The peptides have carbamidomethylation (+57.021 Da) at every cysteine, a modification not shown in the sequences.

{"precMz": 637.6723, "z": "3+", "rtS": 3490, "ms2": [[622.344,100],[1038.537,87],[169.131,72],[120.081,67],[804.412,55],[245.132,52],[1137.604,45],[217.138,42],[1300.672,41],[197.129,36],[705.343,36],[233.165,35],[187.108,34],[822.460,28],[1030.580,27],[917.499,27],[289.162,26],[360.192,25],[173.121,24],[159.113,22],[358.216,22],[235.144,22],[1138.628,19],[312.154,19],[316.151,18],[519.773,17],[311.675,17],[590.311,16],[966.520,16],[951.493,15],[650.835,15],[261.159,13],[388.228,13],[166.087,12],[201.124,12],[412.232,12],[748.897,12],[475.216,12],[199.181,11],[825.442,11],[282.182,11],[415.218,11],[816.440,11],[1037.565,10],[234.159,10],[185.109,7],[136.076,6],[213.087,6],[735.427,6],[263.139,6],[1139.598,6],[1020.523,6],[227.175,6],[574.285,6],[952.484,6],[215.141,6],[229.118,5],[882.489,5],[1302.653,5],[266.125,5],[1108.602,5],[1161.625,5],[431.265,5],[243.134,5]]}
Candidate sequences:
1. VSIDPVYVSESLPHVGGR (high, 99%)
PTMs: none
Precursor error: +2.8 ppm
Intensity explained: 44%
Cleavages seen: 11 of 17
Protein's organism: Brucella abortus
Precursor neutral mass: 1909.995 Da
Residues whose order the peaks leave open: V1-S2, I3-D4, P5-V6, P13-H14, G16-R18
Identified fragments: 136.076 is Imm-Y | 159.113 is a2 | 187.108 is b2 | 282.182 is b3-18 | 289.162 is y3 | 311.675 is y6^2+ | 312.154 is DPV internal | 316.151 is SID internal | 360.192 is PVY internal | 388.228 is y4 | 415.218 is b4 | 475.216 is DPVY internal | 519.773 is y10^2+ | 622.344 is y6 | 650.835 is y12^2+ | 735.427 is y7 | 748.897 is y14^2+ | 822.460 is y8 | 951.493 is y9 | 1020.523 is y10-18 | 1038.537 is y10 | 1137.604 is y11 | 1300.672 is y12

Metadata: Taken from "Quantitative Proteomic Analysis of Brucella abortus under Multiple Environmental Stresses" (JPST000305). The sample originates from Brucella abortus. Digestion was done with trypsin. The instrument used was Q Exactive.